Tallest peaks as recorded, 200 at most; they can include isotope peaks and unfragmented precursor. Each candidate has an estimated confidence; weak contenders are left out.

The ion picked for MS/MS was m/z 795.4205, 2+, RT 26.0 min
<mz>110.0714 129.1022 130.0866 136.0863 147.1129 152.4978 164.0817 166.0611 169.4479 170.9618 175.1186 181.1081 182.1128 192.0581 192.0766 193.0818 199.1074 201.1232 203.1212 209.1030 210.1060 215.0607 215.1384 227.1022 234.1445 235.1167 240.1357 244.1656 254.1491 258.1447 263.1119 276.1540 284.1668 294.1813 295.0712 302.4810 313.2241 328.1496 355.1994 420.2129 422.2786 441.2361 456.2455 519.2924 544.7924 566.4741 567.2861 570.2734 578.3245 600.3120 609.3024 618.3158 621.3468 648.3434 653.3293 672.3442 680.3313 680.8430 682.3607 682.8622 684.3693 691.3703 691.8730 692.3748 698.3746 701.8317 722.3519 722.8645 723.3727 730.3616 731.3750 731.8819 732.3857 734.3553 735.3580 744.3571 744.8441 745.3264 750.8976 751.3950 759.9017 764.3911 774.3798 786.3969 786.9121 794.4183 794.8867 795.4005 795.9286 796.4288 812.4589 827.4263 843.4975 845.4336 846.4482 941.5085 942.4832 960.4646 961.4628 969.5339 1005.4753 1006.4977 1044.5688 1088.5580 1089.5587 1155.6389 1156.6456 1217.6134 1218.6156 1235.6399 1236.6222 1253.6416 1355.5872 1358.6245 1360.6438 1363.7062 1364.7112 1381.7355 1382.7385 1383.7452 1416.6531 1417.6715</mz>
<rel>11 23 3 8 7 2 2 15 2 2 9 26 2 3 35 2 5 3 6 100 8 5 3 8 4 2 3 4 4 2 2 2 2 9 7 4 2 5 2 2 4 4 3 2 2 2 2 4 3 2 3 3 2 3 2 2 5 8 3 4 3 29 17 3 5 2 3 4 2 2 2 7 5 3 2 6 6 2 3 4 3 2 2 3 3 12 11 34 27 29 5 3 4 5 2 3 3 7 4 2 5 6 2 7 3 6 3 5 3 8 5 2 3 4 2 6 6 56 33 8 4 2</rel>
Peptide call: AHPETLEKFDKFK
Chance of being right: 99%
Modified residues: none
Calculated mass: 1588.8249 Da
Explained intensity: 49%
Bonds covered: 9 of 12
Neutral mass: 1588.826 Da
Explained peaks: y1 +K at 147.11; y2 +F at 294.18; y3 +K at 422.28; y5 +FD at 684.37; y6 +K at 812.46; y7 +E at 941.51; y9 +TL at 1155.64; y9++ at 578.32; y11 +PE at 1381.74; y11++ at 691.37; y12++ +H at 759.90; b2 +AH at 209.10; y1-H2O at 129.10; y1-NH3 at 130.09; y4-H2O at 519.29; y11-H2O++ at 682.36; y11-NH3++ at 682.86; y12-H2O++ at 750.90; y12-NH3++ at 751.40; a2 at 181.11; p-NH3++ at 786.91; PE-CO internal at 199.11; TL internal at 215.14; PE internal at 227.10; HP internal at 235.12; EK-H2O internal at 240.14; EK internal at 258.14; PET internal at 328.15; PETL internal at 441.24; PETLE internal at 570.27; PETLEK internal at 698.37; imm H at 110.07; a2 isotope at 182.11; b2 isotope at 210.11; y11++ isotope at 691.87; y11++ 2nd isotope at 692.37; y9 isotope at 1156.65; y11 isotope at 1382.74; y11 2nd isotope at 1383.75

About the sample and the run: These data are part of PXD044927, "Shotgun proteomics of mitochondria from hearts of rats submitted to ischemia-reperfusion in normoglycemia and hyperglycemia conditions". Material from Rattus norvegicus was analysed. Sample details: material: cardiac mitochondria; treatment: ex vivo ischemia-reperfusion; medium: hyperglycemic Krebs-Henseleit buffer. The proteins underwent trypsin digestion. MS used: Q Exactive HF.